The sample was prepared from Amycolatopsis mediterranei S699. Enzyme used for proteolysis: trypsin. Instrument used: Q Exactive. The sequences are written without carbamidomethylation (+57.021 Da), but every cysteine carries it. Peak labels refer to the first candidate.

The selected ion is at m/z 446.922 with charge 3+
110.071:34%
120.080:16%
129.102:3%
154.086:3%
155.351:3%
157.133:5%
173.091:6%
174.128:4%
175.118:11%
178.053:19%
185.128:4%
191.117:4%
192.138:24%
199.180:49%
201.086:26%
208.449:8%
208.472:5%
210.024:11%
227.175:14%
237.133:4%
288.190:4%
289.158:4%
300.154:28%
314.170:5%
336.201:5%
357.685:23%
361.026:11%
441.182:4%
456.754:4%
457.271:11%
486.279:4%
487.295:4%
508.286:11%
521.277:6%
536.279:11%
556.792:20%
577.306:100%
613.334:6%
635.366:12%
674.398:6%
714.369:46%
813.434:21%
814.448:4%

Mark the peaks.
175.118 y1 +R | 577.306 y5 | 289.158 y5^2+ | 714.369 y6 +H | 357.685 y6^2+ | 813.434 y7 +V | 456.754 y8^2+ +V | 521.277 y9^2+ +E | 556.792 y10^2+ +A | 613.334 y11^2+ +L | 227.175 b2 +LL | 199.180 a2 | 157.133 internal LA-CO | 173.091 internal AE-CO | 185.128 internal LA | 201.086 internal AE | 237.133 internal VH | 300.154 internal AEV | 314.170 internal LAE | 336.201 internal VVH | 110.071 imm. H

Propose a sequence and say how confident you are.
1. LLAEVVHPAYAR - very strong, 99%